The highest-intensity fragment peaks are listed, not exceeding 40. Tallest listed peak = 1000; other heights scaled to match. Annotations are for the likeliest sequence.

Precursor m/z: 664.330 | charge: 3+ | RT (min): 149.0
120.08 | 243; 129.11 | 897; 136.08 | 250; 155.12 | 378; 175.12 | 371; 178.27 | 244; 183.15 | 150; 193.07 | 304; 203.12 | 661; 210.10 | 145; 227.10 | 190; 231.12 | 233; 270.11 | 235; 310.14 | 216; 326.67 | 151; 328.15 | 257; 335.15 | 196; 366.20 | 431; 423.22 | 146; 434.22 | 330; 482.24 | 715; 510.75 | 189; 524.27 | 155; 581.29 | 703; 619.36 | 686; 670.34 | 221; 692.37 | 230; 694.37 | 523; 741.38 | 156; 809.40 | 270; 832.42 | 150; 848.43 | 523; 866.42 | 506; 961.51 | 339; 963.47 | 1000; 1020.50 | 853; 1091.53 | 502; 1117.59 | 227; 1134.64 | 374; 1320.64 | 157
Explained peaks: 120.08 -> imm. F | 175.12 -> y1 | 203.12 -> a2 | 227.10 -> int. PE | 231.12 -> b2 | 270.11 -> int. PGD | 310.14 -> int. PET-H2O | 328.15 -> int. PET | 335.15 -> y2 | 434.22 -> y3 | 482.24 -> y8 2+ | 510.75 -> y9 2+ | 581.29 -> y4 | 670.34 -> int. PETITQ | 694.37 -> y5 | 809.40 -> y6 | 832.42 -> y15 2+ | 866.42 -> y7 | 963.47 -> y8 | 1020.50 -> y9 | 1091.53 -> y10 | 1320.64 -> y12
Ranked matches:
  VMPETITQAGPGDLFVC[Carbamidomethyl]R: 0.99
PTMs: carbamidomethylation on C17
Molecular formula: C86H139N23O27S2
Calculated monoisotopic mass: 1989.9652 Da
Protein match: Carbonic anhydrase (RHE_CH01064, Q2KBB4)
Protein's organism: Rhizobium etli
Measured neutral mass: 1989.968 Da

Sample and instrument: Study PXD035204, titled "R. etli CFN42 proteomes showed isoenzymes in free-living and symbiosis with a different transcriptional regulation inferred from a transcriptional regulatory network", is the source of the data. The sample was prepared from Rhizobium etli CFN 42. Conditions of this sample: strain: CFN42; material: free-living cells; setting: free-living culture; time: 6 h growth; medium: minimal medium with ammonium chloride and succinate. Enzyme: trypsin. The mass spectrometer used was LTQ, with HCD as the fragmentation method.